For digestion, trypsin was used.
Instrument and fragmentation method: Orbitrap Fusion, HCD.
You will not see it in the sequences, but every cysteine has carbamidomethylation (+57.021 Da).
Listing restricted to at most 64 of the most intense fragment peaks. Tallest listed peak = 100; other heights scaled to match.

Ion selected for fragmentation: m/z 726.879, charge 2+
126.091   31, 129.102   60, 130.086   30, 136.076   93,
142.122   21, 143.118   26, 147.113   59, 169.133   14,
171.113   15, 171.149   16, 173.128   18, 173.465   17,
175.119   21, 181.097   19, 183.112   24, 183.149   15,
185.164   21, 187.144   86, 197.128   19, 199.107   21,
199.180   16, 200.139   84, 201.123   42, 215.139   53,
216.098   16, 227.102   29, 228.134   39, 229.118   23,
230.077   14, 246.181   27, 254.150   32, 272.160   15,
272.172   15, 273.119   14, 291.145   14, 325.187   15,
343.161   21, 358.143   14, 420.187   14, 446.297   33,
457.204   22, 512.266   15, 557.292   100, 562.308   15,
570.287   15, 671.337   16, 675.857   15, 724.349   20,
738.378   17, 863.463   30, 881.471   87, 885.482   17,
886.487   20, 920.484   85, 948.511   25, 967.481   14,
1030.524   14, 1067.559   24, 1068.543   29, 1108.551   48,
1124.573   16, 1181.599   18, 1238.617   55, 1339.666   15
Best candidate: ITGGGFGGCTVSIVK (confidence 99%)
Modified residues: only the fixed ones | Formula: C63H105N17O20S | Intensity explained: 36%
Interpreted peaks: 147.113 -> y1; 246.181 -> y2; 446.297 -> y4; 863.463 -> y8; 920.484 -> y9; 1067.559 -> y10; 1124.573 -> y11; 1181.599 -> y12; 1238.617 -> y13; 1339.666 -> y14; 215.139 -> b2; 272.160 -> b3; 129.102 -> y1-H2O; 130.086 -> y1-NH3; 197.128 -> b2-H2O; 254.150 -> b3-H2O; 187.144 -> a2; 216.098 -> internal TGG; 273.119 -> internal TGGG